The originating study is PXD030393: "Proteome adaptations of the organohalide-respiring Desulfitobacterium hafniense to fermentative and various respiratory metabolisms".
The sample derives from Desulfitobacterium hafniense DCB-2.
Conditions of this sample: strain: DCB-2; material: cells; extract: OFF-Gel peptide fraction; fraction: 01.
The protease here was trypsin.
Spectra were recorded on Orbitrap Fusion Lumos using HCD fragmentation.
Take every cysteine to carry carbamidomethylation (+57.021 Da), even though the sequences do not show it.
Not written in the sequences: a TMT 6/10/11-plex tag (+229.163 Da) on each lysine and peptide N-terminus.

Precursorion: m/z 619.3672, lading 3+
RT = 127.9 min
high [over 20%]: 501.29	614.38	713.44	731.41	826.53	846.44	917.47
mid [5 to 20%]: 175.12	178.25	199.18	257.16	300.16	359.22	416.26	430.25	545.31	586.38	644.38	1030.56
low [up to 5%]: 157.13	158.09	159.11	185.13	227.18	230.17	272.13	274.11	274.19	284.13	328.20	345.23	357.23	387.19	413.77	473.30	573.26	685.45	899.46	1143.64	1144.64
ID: EAALVLLADSVEAAVR
Reliability: 99%
Modified residues: only the fixed ones; Calculated monoisotopic mass: 1855.0618 Da; Explained intensity: 96%; Species: Desulfitobacterium hafniense; Precursor neutral mass: 1855.080 Da
Ions assigned: 157.13 is internal-AL-CO | 158.09 is y1-NH3 | 175.12 is y1 | 185.13 is internal-AL | 199.18 is internal-LL-CO | 227.18 is internal-LL | 230.17 is intact tag | 257.16 is y2-NH3 | 272.13 is internal-EAA | 274.11 is internal-ADS | 274.19 is y2 | 300.16 is internal-LAD | 328.20 is y3-NH3 | 345.23 is y3 | 359.22 is b1 | 387.19 is internal-LADS | 416.26 is y4 | 430.25 is b2 | 473.30 is a3 | 501.29 is b3 | 545.31 is y5 | 586.38 is a4 | 614.38 is b4 | 644.38 is y6 | 685.45 is a5 | 713.44 is b5 | 731.41 is y7 | 826.53 is b6 | 846.44 is y8 | 899.46 is y9-H2O | 917.47 is y9 | 1030.56 is y10 | 1143.64 is y11 | 1144.64 is y11 13C